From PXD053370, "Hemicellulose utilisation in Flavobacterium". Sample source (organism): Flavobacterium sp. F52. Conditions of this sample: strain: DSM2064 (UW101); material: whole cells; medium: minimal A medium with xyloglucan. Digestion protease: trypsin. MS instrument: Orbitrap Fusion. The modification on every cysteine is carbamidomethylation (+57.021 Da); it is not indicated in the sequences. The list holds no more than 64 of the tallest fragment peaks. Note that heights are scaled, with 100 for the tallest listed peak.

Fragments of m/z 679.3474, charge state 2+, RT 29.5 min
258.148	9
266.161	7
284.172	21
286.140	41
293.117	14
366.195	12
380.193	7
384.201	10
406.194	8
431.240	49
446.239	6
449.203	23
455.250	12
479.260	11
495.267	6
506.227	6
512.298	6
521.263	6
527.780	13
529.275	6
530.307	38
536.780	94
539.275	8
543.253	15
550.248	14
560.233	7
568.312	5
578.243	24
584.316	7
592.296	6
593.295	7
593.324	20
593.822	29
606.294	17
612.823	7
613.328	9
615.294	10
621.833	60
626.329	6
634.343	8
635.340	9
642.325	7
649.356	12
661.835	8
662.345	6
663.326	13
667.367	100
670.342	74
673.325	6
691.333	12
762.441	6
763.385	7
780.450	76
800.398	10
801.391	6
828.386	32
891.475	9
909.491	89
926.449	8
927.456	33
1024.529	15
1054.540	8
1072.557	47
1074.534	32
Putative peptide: DGLYELHVFHK - 99%
Calculated monoisotopic mass: 1356.6826 Da
Error: -1.8 ppm
Backbone bonds with an ion: 10 of 10
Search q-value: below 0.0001
Precursor neutral mass: 1356.680 Da
Annotated peaks: 284.172 y2, 431.240 y3, 530.307 y4, 667.367 y5, 780.450 y6, 909.491 y7, 455.250 y7²⁺, 1072.557 y8, 536.780 y8²⁺, 593.324 y9²⁺, 621.833 y10²⁺, 286.140 b3, 449.203 b4, 578.243 b5, 691.333 b6, 828.386 b7, 927.456 b8, 1074.534 b9, 606.294 b10²⁺, 266.161 y2-H2O, 512.298 y4-H2O, 891.475 y7-H2O, 446.239 y7-H2O²⁺, 1054.540 y8-H2O, 527.780 y8-H2O²⁺, 584.316 y9-H2O²⁺, 612.823 y10-H2O²⁺, 613.328 y10-NH3²⁺, 560.233 b5-H2O, 673.325 b6-H2O, 258.148 a3, 550.248 a5, 800.398 a7, 670.342 parent-H2O²⁺, 380.193 int ELH, 384.201 int HVF, 406.194 int LYE, 479.260 int ELHV, 521.263 int HVFH, 543.253 int YELH, 593.822 y9²⁺+i